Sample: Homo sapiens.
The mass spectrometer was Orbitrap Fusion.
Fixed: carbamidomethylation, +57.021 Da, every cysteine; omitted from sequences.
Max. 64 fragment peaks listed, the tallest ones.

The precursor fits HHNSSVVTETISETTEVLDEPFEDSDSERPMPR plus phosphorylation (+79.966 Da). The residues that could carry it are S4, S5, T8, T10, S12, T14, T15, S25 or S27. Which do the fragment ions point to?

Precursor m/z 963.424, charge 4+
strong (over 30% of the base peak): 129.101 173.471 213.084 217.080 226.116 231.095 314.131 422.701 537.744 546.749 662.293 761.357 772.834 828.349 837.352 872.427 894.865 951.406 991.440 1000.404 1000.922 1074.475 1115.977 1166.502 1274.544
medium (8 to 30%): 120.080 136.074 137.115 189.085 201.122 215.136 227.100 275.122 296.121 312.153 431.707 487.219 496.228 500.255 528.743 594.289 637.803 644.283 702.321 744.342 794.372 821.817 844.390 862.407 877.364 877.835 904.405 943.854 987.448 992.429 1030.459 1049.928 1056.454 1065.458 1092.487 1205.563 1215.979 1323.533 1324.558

Localized to S25: HHNSSVVTETISETTEVLDEPFEDS[Phospho]DSERPMPR. Checked against y(7) at 872.427 and y(8) at 987.448: S25 fits, no fit for S27. Supporting ion data: y(13)²⁺ at 821.817, y(15)²⁺ at 943.854 and y(16)²⁺ at 1000.404. Fit: S25, not T15. Placement on S25 fits y(13)²⁺ at 821.817, y(15)²⁺ at 943.854 and y(16)²⁺ at 1000.404; placement on T14 does not.

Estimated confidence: highly likely
Matched peaks:
500.255  y(4)
872.427  y(7)
987.448  y(8)
821.817  y(13)²⁺
943.854  y(15)²⁺
1000.404  y(16)²⁺
1049.928  y(17)²⁺
1323.533  y(22)²⁺
275.122  b(2)
662.293  b(6)
761.357  b(7)
862.407  b(8)
431.707  b(8)²⁺
991.440  b(9)
496.228  b(9)²⁺
1092.487  b(10)
546.749  b(10)²⁺
1205.563  b(11)
1056.454  y(9)-H3PO4
528.743  y(9)-H3PO4²⁺
772.834  y(13)-H3PO4²⁺
837.352  y(14)-H3PO4²⁺
877.835  y(14)-NH3²⁺
894.865  y(15)-H3PO4²⁺
951.406  y(16)-H3PO4²⁺
1000.922  y(17)-H3PO4²⁺
1065.458  y(18)-H3PO4²⁺
1115.977  y(19)-H3PO4²⁺
1166.502  y(20)-H3PO4²⁺
1274.544  y(22)-H3PO4²⁺
644.283  b(6)-H2O
744.342  b(7)-NH3
844.390  b(8)-H2O
422.701  b(8)-H2O²⁺
487.219  b(9)-H2O²⁺
1074.475  b(10)-H2O
537.744  b(10)-H2O²⁺
594.289  b(11)-H2O²⁺
637.803  b(12)-H2O²⁺
702.321  b(13)-H2O²⁺
189.085  internal-SE-CO
201.122  internal-VT
213.084  internal-TE-H2O
215.136  internal-TI
217.080  internal-SE
227.100  internal-EP
231.095  internal-TE
120.080  imm. F
992.429  b(9) isotope